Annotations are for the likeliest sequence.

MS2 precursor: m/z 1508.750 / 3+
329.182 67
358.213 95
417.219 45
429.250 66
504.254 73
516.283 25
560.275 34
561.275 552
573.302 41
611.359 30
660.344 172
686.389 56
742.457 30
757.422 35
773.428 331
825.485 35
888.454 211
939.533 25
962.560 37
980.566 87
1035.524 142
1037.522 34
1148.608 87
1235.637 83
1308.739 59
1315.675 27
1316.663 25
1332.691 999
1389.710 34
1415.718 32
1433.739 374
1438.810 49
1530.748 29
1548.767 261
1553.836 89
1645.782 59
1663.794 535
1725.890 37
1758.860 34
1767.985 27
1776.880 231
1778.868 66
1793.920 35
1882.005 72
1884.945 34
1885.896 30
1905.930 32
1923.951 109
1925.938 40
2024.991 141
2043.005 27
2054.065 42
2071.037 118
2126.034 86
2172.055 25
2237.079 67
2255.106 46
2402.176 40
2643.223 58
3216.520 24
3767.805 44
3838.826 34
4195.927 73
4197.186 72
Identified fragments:
ion	m/z
y3 +QNR	417.219
y4 +S	504.254
y5 +G	561.275
y6 +V	660.344
y7 +L	773.428
y8 +D	888.454
y9 +F	1035.524
y10 +L	1148.608
y11 +S	1235.637
y12 +P	1332.691
y13 +T	1433.739
y14 +D	1548.767
y15 +D	1663.794
y16 +I	1776.880
y17 +F	1923.951
y18 +T	2024.991
y19 +T	2126.034
y23	2643.223
y28	3216.520
y33	3767.805
y34 +A	3838.826
b3 +TNI	329.182
b5 +PF	573.302
b6 +L	686.389
b7 +A	757.422
b12	1308.739
b17	1882.005
y12-NH3	1315.675
y13-H2O	1415.718
y14-H2O	1530.748
y15-H2O	1645.782
y16-H2O	1758.860
y17-H2O	1905.930
b9-H2O	939.533
int(IPF)	358.213
int(PFLA)	429.250
int(PFLAS)	516.283
int(PSLFD)	560.275
Best match: TNIPFLASLLTHPTFIDGNC(+57.02)WTTFIDDTPSLFDLVGSQNR 99%
PTMs: carbamidomethylation on C20 | Calculated monoisotopic mass: 4523.2108 Da | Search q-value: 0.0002 | Protein match: Pyruvate carboxylase (SMACR_05967, A0A8S8ZUM7) | Location: 421-460 | Protein's organism: Sordaria macrospora | Residues the ladder does not order: T1-I3, P4-F5, S8-H12, P13-D17, G18-W21, Q38-R40

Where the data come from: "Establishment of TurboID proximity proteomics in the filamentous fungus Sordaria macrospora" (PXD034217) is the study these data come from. Biological source: Sordaria macrospora. The sample: material: mycelium; medium: Sordaria Westergaard's medium with 50 nM biotin and 40 mg/L arginine; time: 4 days growth; treatment: biotin boost 10 µM, 30 min; extract: biotin affinity purification (Strep-Tactin). The peptides come from proteins digested with trypsin. Acquired on Q Exactive HF. Charge deconvolution was applied to those fragments whose charge was readable.